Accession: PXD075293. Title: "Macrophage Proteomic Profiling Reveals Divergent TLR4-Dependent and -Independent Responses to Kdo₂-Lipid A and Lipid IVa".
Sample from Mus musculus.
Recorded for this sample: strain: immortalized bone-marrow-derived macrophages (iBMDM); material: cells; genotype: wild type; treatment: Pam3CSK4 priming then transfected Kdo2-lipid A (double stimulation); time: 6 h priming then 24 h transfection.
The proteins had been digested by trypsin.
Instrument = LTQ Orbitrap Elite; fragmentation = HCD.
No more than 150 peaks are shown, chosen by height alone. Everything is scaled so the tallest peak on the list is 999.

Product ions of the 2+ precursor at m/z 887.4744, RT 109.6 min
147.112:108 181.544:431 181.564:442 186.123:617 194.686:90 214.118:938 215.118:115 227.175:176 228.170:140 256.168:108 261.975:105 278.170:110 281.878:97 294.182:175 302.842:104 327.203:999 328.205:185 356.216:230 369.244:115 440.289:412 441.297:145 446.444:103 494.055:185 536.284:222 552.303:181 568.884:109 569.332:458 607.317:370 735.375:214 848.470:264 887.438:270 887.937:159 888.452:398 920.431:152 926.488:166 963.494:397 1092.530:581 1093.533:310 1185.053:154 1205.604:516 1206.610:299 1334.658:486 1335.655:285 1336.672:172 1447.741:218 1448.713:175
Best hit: (cam)-GVLLEIEDLQANQFK (confidence 0.70)
Precursor neutral mass: 1772.934 Da
Identified fragments:
147.112  y1
186.123  a2
214.118  b2
227.175  internal LL
294.182  y2
327.203  b3
328.205  b3 M+1
356.216  internal LLE
440.289  b4
536.284  y4
569.332  b5
607.317  y5
735.375  y6
848.470  y7
926.488  b8
963.494  y8
1092.530  y9
1093.533  y9 M+1
1205.604  y10
1206.610  y10 M+1
1334.658  y11
1335.655  y11 M+1
1447.741  y12